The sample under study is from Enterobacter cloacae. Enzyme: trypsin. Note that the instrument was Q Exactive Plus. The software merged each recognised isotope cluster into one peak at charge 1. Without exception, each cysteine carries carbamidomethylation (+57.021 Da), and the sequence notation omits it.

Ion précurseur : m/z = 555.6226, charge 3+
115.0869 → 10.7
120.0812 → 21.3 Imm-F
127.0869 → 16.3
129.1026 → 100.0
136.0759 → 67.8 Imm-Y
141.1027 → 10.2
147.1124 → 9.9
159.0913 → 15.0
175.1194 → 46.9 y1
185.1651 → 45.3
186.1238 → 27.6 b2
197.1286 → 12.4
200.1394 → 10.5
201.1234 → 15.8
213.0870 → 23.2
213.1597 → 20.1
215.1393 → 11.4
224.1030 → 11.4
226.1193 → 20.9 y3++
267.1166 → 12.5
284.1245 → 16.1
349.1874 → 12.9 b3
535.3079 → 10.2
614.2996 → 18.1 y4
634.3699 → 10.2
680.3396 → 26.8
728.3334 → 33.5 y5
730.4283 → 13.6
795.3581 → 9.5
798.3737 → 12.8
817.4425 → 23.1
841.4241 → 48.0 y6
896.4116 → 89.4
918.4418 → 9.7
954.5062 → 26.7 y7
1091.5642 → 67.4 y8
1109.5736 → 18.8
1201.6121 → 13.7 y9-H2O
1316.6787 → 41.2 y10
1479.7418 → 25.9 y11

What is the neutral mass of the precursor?
1663.846 Da, calculated as (m/z − 1.00728) × 3.

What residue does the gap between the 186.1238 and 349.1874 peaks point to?
That is a gap of 163.0636, so it matches tyrosine (Y) (residue mass 163.0633).

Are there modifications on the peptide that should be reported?
No reportable modification.

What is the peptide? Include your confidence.
GKYPQHLLNYFER
Estimated probability: 99%

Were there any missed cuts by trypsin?
1 skipped, after K2.

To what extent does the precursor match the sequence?
Compared with the calculated m/z (555.6230), the error amounts to -0.7 ppm.